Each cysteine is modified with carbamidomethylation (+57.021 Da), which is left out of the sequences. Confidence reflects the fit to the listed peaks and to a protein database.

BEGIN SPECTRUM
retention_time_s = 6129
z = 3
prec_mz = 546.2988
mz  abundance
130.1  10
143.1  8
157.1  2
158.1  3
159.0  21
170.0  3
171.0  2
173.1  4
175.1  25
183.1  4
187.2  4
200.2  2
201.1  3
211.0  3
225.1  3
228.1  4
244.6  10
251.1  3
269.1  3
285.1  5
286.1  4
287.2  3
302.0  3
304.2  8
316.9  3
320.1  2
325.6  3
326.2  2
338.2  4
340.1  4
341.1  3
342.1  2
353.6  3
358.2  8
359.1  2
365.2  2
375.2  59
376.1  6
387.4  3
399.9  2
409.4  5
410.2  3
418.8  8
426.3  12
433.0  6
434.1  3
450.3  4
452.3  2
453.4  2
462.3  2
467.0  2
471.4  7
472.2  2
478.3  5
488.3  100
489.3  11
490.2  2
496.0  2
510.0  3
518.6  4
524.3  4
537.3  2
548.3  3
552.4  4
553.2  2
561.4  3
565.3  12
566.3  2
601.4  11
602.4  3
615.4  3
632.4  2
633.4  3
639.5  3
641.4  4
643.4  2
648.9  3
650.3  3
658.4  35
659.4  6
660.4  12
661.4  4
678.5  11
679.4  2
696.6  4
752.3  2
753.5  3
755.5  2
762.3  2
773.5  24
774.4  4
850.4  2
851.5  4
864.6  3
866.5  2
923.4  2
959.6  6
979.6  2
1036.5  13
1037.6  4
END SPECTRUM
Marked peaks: 488.3 -> y4, 375.2 -> y3, 658.4 -> y6, 175.1 -> y1, 773.5 -> y7, 159.0 -> imm. W, 1036.5 -> b9, 565.3 -> b5, 660.4 -> b6-18, 489.3 -> y4 isotope, 678.5 -> b6, 601.4 -> y5, 244.6 -> y4^2+, 304.2 -> y2, 659.4 -> y6 isotope, 959.6 -> y8, 376.1 -> y3 isotope, 478.3 -> b4, 228.1 -> b2, 641.4 -> y6-17, 1037.6 -> b9 isotope, 774.4 -> y7 isotope, 548.3 -> b5-17, 602.4 -> y5 isotope, 648.9 -> y11^2+, 864.6 -> b7, 979.6 -> b8, 157.1 -> y1-18, 679.4 -> b6 isotope, 200.2 -> a2, 566.3 -> b5 isotope
Candidates, best first:
* LNLHSIWDGLLAER, 99%
Mods: none; Cleavages seen: 12 of 13; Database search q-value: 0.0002; Neutral mass: 1635.875 Da

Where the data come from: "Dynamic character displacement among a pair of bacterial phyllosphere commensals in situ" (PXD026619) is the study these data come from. Organisms in this study: Rhizobium sp. Leaf68 and Sphingomonas sp. Leaf257. Digestion of the proteins employed trypsin. Fragmentation: HCD; instrument: Orbitrap Fusion. Fragment tolerance: 0.5 m/z.